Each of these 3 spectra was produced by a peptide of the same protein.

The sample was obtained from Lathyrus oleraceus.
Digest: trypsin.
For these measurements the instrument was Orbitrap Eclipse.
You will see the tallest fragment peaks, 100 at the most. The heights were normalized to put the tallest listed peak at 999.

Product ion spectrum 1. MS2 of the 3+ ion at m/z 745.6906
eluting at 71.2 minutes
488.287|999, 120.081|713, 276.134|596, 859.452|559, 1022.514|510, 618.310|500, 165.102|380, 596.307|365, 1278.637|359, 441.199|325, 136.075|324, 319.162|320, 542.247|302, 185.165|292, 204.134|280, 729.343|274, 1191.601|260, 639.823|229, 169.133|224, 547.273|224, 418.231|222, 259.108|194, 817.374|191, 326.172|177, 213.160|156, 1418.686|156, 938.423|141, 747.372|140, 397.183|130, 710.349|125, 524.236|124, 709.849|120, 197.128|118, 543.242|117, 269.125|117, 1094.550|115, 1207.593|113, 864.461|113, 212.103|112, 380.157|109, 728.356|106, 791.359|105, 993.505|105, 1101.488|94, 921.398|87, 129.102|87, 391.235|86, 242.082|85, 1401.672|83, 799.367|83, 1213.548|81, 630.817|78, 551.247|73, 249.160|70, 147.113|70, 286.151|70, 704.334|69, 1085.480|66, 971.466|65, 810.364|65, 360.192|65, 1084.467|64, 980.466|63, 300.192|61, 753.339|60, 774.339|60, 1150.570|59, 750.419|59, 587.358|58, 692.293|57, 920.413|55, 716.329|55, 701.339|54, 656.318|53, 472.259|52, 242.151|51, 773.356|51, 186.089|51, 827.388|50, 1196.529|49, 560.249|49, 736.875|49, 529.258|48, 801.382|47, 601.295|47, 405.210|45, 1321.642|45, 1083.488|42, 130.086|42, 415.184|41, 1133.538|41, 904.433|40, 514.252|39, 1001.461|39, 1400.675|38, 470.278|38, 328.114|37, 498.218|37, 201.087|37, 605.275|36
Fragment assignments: 147.113: y_1, 204.134: y_2, 319.162: y_3, 418.231: y_4, 547.273: y_5, 618.310: y_6, 859.452: y_8, 1022.514: y_9, 1150.570: y_10, 1207.593: y_11, 1321.642: y_12, 1418.686: y_13, 709.849: y_13²⁺, 980.466: y_18²⁺, 276.134: b_2, 472.259: b_4, 601.295: b_5, 716.329: b_6, 817.374: b_7, 1085.480: b_10, 1213.548: b_11, 129.102: y_1-H2O, 130.086: y_1-NH3, 529.258: y_5-H2O, 728.356: y_7-H2O, 729.343: y_7-NH3, 1133.538: y_10-NH3, 1400.675: y_13-H2O, 1401.672: y_13-NH3, 701.339: y_13-NH3²⁺, 971.466: y_18-H2O²⁺, 259.108: b_2-NH3, 799.367: b_7-H2O, 1196.529: b_11-NH3, 169.133: int PV-CO, 186.089: int GQ, 197.128: int PV, 201.087: int AE, 212.103: int PN, 242.151: int LQ, 269.125: int PNG, 326.172: int PVE, 397.183: int PNGQ, 405.210: int QYL, 415.184: int AEVD, 441.199: int PVED, 542.247: int PVEDT, 560.249: int PNGQY, 120.081: immonium F, 136.075: immonium Y, 710.349: y_13²⁺ M+1
Top hit: FQPVEDTPNGQYLQAEVDGK [confident, 99%]
Further peaks fit a co-eluting peptide: LVSPTENYVPPFK (2+, m/z 745.90): 213.160: b_2, 300.192: b_3, 391.235: y_3, 488.287: y_4, 587.358: y_5, 750.419: y_6, 864.461: y_7, 993.505: y_8, 1094.550: y_9, 1191.601: y_10, 1278.637: y_11

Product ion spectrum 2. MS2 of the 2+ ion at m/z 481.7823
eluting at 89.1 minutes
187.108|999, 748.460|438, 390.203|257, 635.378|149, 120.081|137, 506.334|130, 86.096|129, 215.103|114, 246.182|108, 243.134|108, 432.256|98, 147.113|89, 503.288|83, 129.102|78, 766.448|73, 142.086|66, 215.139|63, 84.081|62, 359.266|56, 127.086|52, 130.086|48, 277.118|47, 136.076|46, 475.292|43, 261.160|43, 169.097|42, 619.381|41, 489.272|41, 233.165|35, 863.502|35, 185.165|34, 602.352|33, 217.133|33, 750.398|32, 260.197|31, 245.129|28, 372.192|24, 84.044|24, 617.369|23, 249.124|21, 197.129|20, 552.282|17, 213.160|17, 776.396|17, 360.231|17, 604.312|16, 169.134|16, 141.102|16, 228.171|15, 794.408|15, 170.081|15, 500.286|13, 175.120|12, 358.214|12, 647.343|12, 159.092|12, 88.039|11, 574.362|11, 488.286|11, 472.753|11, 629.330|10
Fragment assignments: 147.113: y_1, 246.182: y_2, 359.266: y_3, 506.334: y_4, 635.378: y_5, 748.460: y_6, 215.103: b_2, 129.102: y_1-H2O, 130.086: y_1-NH3, 228.171: y_2-H2O, 617.369: y_5-H2O, 88.039: a_1, 187.108: a_2, 185.165: int VL-CO, 213.160: int VL, 215.139: int LE-CO, 233.165: int FL-CO, 243.134: int LE, 249.124: int EF-CO, 261.160: int FL, 277.118: int EF, 360.231: int FLV, 372.192: int LEF-H2O, 390.203: int LEF, 489.272: int VLEF, 503.288: int LEFL, 84.044: immonium E-H2O, 84.081: immonium K-NH3, 86.096: immonium L/I, 120.081: immonium F
Top hit: DVLEFLVK [confident, 99%]

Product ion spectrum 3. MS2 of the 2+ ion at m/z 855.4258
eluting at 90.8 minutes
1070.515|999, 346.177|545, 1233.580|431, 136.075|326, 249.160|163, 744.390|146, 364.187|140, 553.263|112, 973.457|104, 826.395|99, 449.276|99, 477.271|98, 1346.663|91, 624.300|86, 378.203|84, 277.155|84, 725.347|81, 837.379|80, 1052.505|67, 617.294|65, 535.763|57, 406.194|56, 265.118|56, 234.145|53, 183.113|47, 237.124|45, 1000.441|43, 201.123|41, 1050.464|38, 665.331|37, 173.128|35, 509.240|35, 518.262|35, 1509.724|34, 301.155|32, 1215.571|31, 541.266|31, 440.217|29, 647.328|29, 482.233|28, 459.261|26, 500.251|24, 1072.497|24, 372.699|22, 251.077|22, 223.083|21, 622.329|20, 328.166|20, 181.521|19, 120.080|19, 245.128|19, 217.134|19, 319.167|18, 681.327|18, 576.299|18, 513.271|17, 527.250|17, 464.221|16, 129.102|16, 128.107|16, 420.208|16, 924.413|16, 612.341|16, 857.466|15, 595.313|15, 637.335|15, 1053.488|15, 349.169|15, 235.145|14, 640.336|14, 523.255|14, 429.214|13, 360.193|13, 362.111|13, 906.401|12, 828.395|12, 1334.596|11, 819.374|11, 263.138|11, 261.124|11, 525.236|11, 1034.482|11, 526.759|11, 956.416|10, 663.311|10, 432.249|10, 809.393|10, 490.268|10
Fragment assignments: 234.145: y_2, 349.169: y_3, 406.194: y_4, 553.263: y_5, 624.300: y_6, 725.347: y_7, 826.395: y_8, 973.457: y_9, 1070.515: y_10, 535.763: y_10²⁺, 1233.580: y_11, 617.294: y_11²⁺, 1346.663: y_12, 1509.724: y_13, 201.123: b_2, 364.187: b_3, 477.271: b_4, 640.336: b_5, 129.102: y_1-H2O, 1052.505: y_10-H2O, 1053.488: y_10-NH3, 526.759: y_10-H2O²⁺, 527.250: y_10-NH3²⁺, 1215.571: y_11-H2O, 183.113: b_2-H2O, 346.177: b_3-H2O, 459.261: b_4-H2O, 622.329: b_5-H2O, 173.128: a_2, 449.276: a_4, 612.341: a_5, 217.134: int PF-CO, 237.124: int TY-CO, 245.128: int PF, 249.160: int YI-CO, 261.124: int YP, 265.118: int TY, 277.155: int YI, 360.193: int TYI-H2O, 378.203: int TYI, 440.217: int YIY, 509.240: int YPFT, 518.262: int PFTTA, 541.266: int TYIY, 665.331: int PFTTAF, 120.080: immonium F, 136.075: immonium Y
Top hit: VTYIYPFTTAFGDSK [confident, 99%]

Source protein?
Thylakoid lumenal 17.9 kDa protein, chloroplastic (KIW84_051717, A0A9D5AB14, Pisum sativum).

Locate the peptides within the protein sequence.
FQPVEDTPNGQYLQAEVDGK (136-155), DVLEFLVK (159-166), VTYIYPFTTAFGDSK (179-193).

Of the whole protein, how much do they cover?
20% of the protein: 43 of 217 residues.